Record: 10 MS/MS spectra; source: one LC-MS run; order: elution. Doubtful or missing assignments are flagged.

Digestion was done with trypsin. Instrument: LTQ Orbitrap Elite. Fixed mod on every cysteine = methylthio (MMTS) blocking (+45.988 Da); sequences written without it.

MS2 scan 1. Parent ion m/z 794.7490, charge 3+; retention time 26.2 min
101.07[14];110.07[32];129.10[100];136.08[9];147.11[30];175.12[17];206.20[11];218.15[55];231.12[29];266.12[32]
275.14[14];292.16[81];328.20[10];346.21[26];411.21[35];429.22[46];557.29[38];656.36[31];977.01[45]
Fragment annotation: 101.07 (imm. Q) | 110.07 (imm. H) | 129.10 (y1-H2O) | 136.08 (imm. Y) | 147.11 (y1) | 218.15 (y2) | 266.12 (int. HQ) | 275.14 (b2-NH3) | 292.16 (b2) | 328.20 (y3-H2O) | 346.21 (y3) | 411.21 (b3-H2O) | 429.22 (b3) | 557.29 (b4) | 656.36 (b5) | 977.01 (y17^2)
Candidate peptides:
- YKHQVEAEQVSRPQQQVQAK via the M+1 peak	0.90
Calculated mass: 2380.2248 Da
Share of listed intensity explained: 91%
Source protein: TRAFD1/XAF1 zinc finger domain-containing protein (POCTA_138.1.T1160160, A0A8S1XBZ7)
Order not shown by the fragments: Y1-K2, E6-V17

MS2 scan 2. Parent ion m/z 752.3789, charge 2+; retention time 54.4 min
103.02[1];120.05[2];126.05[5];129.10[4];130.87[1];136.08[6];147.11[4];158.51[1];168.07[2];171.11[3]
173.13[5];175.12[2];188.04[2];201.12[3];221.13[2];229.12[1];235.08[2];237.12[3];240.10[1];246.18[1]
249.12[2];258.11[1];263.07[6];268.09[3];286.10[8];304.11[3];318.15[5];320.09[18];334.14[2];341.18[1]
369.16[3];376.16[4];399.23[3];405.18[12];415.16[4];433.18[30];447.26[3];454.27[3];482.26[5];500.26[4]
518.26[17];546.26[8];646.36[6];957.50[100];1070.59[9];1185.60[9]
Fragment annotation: 129.10 (y1-H2O) | 147.11 (y1) | 171.11 (b2) | 201.12 (int. DL-CO) | 229.12 (int. DL) | 235.08 (int. M(ox)D-CO) | 246.18 (y2) | 263.07 (int. M(ox)D) | 318.15 (b3) | 320.09 (int. GM(ox)D) | 376.16 (int. M(ox)DL) | 405.18 (a4) | 415.16 (b4-H2O) | 433.18 (b4) | 447.26 (y4) | 482.26 (b5-CH4SO) | 518.26 (a5) | 546.26 (b5) | 646.36 (y6) | 957.50 (y9) | 1070.59 (y10) | 1185.60 (y11)
Candidate peptides:
- IGM(ox)DLPDVQANSVK via the M+1 peak	0.99
Calculated mass: 1501.7446 Da
Share of listed intensity explained: 79%
Source protein: MACPF domain-containing protein (POCTA_138.1.T0090338, A0A8S1SGB3)
Order not shown by the fragments: I1-G2, P6-V8, Q9-A10, N11-S12

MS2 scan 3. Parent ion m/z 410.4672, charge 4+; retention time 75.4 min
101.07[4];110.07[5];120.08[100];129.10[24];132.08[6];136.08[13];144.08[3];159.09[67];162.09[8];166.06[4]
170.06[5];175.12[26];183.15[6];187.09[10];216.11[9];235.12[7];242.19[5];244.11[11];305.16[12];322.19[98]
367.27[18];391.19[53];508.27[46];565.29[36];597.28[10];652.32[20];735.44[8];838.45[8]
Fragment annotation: 101.07 (imm. Q) | 110.07 (imm. H) | 120.08 (imm. F) | 136.08 (imm. Y) | 159.09 (imm. W) | 175.12 (y1) | 242.19 (b2) | 244.11 (int. GW) | 305.16 (y2-NH3) | 322.19 (y2) | 391.19 (y6-H2O^2) | 508.27 (y3) | 565.29 (y4) | 597.28 (int. PHQYA) | 652.32 (y5) | 838.45 (b7)
Candidate peptides:
- KLPHQYAFSGWFR via the M+2 peak	0.99
Calculated mass: 1635.8310 Da
Share of listed intensity explained: 83%
Source protein: Uncharacterized protein (POCTA_138.1.T0090058, A0A8S1SCR8)
Order not shown by the fragments: K1-L2, P3-A7

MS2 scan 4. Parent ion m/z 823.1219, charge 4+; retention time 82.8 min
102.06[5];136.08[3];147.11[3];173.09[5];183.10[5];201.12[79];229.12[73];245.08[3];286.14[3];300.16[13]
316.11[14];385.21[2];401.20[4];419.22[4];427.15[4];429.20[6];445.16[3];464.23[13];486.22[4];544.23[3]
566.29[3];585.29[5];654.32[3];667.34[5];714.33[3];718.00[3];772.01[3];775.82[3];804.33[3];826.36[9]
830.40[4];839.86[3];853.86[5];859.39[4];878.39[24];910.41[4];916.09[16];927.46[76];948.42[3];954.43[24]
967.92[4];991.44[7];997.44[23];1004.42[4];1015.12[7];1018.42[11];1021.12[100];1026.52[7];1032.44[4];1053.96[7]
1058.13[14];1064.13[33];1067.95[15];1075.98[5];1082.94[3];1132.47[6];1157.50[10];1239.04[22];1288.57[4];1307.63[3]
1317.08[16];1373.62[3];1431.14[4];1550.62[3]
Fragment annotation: 102.06 (imm. E) | 136.08 (imm. Y) | 147.11 (y1) | 229.12 (b2) | 245.08 (int. ED) | 286.14 (int. DLG) | 300.16 (b3) | 316.11 (int. AED) | 385.21 (int. DLGV) | 401.20 (a4) | 429.20 (b4) | 445.16 (int. EAED) | 544.23 (b5) | 714.33 (b7) | 772.01 (y19^3) | 826.36 (y20^3) | 830.40 (y7-H2O) | 859.39 (y21^3) | 878.39 (y22^3) | 916.09 (y23^3) | 954.43 (y24^3) | 997.44 (y25^3) | 1021.12 (y26^3) | 1064.13 (y27^3) | 1075.98 (y18^2) | 1157.50 (y19^2) | 1239.04 (y20^2) | 1288.57 (y21^2) | 1317.08 (y22^2) | 1373.62 (y23^2) | 1431.14 (y24^2)
Candidate peptides:
- VEAEDLGVYYCWQGTHFPGRSVEAPSW(diox)K	0.20
- VEAEDLGVYYCW(diox)QGTHFPGRSVEAPSWK	0.10
- another sequence or form	0.70
The fragments leave the site open.

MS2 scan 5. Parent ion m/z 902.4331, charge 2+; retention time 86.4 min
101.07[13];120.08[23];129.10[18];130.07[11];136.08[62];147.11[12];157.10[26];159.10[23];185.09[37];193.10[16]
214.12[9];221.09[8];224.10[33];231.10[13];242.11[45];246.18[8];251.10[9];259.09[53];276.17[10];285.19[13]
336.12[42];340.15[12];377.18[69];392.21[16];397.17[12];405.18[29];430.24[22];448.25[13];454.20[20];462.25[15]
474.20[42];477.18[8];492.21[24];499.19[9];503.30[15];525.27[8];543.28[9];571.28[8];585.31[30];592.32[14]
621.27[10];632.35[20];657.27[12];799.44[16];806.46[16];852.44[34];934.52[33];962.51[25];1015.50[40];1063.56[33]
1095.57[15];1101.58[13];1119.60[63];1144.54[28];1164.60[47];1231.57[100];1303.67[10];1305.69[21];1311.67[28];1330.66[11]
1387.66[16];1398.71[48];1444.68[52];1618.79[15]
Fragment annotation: 136.08 (imm. Y) | 214.12 (int. VGG) | 231.10 (a2) | 259.09 (b2) | 276.17 (y2) | 340.15 (b3-H2O) | 397.17 (b4-H2O) | 454.20 (b5-H2O) | 462.25 (y3) | 543.28 (a6) | 571.28 (b6) | 632.35 (y5) | 852.44 (y7) | 1015.50 (y8) | 1144.54 (y9) | 1231.57 (y10) | 1387.66 (y12) | 1444.68 (y13)
Candidate peptides:
- EEVGGVSEYGYGLWTR via the M+2 peak	0.90
Calculated mass: 1800.8319 Da
Share of listed intensity explained: 33%
Source protein: Uncharacterized protein (POCTA_138.1.T0120036, A0A8S1SJL5)
Order not shown by the fragments: G5-V6, G10-Y11, G12-L13, T15-R16

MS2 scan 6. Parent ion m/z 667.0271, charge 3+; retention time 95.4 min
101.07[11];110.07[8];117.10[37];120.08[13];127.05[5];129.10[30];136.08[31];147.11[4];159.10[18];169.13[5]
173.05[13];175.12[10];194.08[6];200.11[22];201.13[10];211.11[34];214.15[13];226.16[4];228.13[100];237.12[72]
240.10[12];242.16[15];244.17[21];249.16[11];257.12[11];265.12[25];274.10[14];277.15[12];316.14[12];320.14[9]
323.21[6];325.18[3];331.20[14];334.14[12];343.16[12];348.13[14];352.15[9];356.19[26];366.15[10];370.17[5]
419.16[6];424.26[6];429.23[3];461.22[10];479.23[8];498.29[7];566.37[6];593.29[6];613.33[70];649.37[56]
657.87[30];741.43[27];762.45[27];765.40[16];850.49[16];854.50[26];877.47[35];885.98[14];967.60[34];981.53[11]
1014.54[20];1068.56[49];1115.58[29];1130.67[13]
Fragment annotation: 101.07 (imm. Q) | 110.07 (imm. H) | 136.08 (imm. Y) | 175.12 (y1) | 211.11 (b2-NH3) | 228.13 (b2) | 325.18 (y5^2) | 356.19 (b3) | 429.23 (int. VTLD) | 649.37 (y5) | 762.45 (y6) | 765.40 (b14-H2O^2) | 877.47 (y7) | 885.98 (y15^2) | 1014.54 (y8) | 1115.58 (y9)
Candidate peptides:
- VQQVTLDVTHDIPTYLR via the M+1 peak	0.99
Calculated mass: 1997.0582 Da
Share of listed intensity explained: 35%
Source protein: Uncharacterized protein (POCTA_138.1.T0780217, A0A8S1W8W5)
Order not shown by the fragments: V1-Q2, V4-V8, P13-L16

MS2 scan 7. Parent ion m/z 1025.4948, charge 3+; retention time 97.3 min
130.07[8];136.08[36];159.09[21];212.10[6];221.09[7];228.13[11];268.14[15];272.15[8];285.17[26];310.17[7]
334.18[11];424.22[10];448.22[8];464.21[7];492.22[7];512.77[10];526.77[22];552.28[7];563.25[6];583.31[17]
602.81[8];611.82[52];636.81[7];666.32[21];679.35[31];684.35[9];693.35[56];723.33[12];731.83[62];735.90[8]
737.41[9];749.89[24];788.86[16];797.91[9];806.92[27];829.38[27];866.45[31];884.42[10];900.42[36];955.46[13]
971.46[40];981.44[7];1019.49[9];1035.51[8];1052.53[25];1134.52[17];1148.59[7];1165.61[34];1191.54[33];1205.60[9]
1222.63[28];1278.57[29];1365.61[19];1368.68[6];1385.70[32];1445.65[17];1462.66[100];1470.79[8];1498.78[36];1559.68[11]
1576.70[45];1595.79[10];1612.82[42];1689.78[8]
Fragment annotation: 136.08 (imm. Y) | 159.09 (imm. W) | 268.14 (b2-NH3) | 285.17 (b2) | 526.77 (b9^2) | 583.31 (b10^2) | 602.81 (b11-H2O^2) | 611.82 (b11^2) | 737.41 (b7) | 866.45 (b8) | 1035.51 (b9-NH3) | 1052.53 (b9) | 1148.59 (b10-NH3) | 1165.61 (b10) | 1205.60 (b11-NH3) | 1222.63 (b11)
Candidate peptides:
- QRPGQGLEWIGMIHPNSGSSNYNEKFK	0.55
- another sequence or form	0.45

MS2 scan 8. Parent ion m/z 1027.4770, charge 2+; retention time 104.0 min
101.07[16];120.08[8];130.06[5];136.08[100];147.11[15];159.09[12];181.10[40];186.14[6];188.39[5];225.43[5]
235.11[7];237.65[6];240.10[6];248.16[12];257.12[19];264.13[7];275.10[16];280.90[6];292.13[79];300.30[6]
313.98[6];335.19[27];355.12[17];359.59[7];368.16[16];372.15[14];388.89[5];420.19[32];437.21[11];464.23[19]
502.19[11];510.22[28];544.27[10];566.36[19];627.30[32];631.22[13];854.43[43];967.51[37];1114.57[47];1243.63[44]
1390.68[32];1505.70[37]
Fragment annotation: 101.07 (imm. Q) | 120.08 (imm. F) | 136.08 (imm. Y) | 147.11 (y1) | 248.16 (y2) | 257.12 (int. QQ) | 264.13 (a2) | 275.10 (b2-NH3) | 292.13 (b2) | 335.19 (y3) | 372.15 (int. QQD) | 420.19 (b3) | 464.23 (y4) | 627.30 (y5) | 854.43 (y7) | 967.51 (y8) | 1114.57 (y9) | 1243.63 (y10) | 1390.68 (y11) | 1505.70 (y12)
Candidate peptides:
- YQQQDFEFLNLYESTK via the M+1 peak	0.80
- YQQQ(deam)DFEFLNLYESTK	0.10
The extra dalton could be deamidation or an isotope peak.

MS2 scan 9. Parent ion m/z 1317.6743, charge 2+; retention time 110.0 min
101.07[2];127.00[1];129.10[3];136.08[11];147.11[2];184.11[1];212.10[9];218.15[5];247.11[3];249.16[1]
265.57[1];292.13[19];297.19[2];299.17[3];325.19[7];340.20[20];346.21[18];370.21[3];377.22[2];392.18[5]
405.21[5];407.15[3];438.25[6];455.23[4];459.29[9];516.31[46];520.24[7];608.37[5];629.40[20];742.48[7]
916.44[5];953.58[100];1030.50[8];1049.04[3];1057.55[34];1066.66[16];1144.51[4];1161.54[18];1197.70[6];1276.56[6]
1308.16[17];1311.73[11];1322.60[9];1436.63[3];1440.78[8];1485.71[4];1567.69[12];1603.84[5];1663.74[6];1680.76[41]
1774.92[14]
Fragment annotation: 101.07 (a2) | 129.10 (y1-H2O) | 136.08 (imm. Y) | 147.11 (y1) | 184.11 (int. PN-CO) | 212.10 (int. PN) | 218.15 (y2) | 292.13 (b3) | 299.17 (int. GLQ) | 325.19 (int. LPN) | 340.20 (int. PNK) | 346.21 (y3) | 370.21 (int. GLQA) | 377.22 (a4) | 392.18 (int. YID) | 405.21 (b4) | 455.23 (int. DPNK) | 459.29 (y4) | 516.31 (y5) | 520.24 (b5) | 608.37 (int. PNLLGL) | 629.40 (y6) | 742.48 (y7) | 916.44 (b9) | 953.58 (y9) | 1030.50 (b10) | 1049.04 (y19-NH3^2) | 1057.55 (y19^2) | 1066.66 (y10) | 1197.70 (y11) | 1308.16 (p-H2O^2) | 1311.73 (y12) | 1322.60 (b12) | 1436.63 (b13) | 1440.78 (y13) | 1567.69 (b14) | 1603.84 (y14) | 1663.74 (b15-NH3) | 1680.76 (b15) | 1774.92 (y16)
Candidate peptides:
- GAYIDPNKGNYENMLPNLLGLQAK via the M+1 peak	0.99
Calculated mass: 2632.3319 Da
Share of listed intensity explained: 91%
Order not shown by the fragments: G1-Y3, P6-K8, P16-N17

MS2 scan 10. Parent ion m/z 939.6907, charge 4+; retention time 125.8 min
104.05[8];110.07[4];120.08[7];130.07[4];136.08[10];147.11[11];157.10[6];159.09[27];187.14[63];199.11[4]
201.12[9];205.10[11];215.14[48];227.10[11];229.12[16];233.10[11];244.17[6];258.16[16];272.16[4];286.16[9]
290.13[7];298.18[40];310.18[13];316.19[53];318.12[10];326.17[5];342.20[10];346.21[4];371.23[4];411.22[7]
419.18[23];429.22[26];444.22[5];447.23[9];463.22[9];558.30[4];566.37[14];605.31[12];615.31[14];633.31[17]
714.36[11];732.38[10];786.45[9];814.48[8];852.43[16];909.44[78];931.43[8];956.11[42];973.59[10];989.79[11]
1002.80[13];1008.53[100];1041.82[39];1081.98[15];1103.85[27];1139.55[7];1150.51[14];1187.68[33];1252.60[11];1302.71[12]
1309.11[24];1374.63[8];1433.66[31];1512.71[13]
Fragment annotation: 104.05 (imm. M) | 110.07 (imm. H) | 120.08 (imm. F) | 136.08 (imm. Y) | 147.11 (y1) | 157.10 (int. VG) | 159.09 (imm. W) | 187.14 (a2) | 199.11 (int. TP) | 215.14 (b2) | 227.10 (int. PE) | 233.10 (int. TM) | 258.16 (int. WV-CO) | 286.16 (int. WV) | 298.18 (b3-H2O) | 310.18 (y2) | 316.19 (b3) | 429.22 (b4-H2O) | 444.22 (int. WVGT) | 447.23 (b4) | 463.22 (int. PTYT) | 605.31 (a5) | 633.31 (b5) | 714.36 (b6-H2O) | 732.38 (b6) | 956.11 (y26^3) | 989.79 (y27^3) | 1041.82 (y29^3) | 1081.98 (y19^2) | 1103.85 (y30^3) | 1150.51 (y20^2) | 1252.60 (p^3) | 1433.66 (y26^2) | 1512.71 (y28^2)
Candidate peptides:
- TLTMWVGTPEGGILHFPTYTYENMVGGGNANLYK with an aluminium ion in place of three protons (+23.958 Da) (unlocalised)	0.40
- another sequence or form	0.60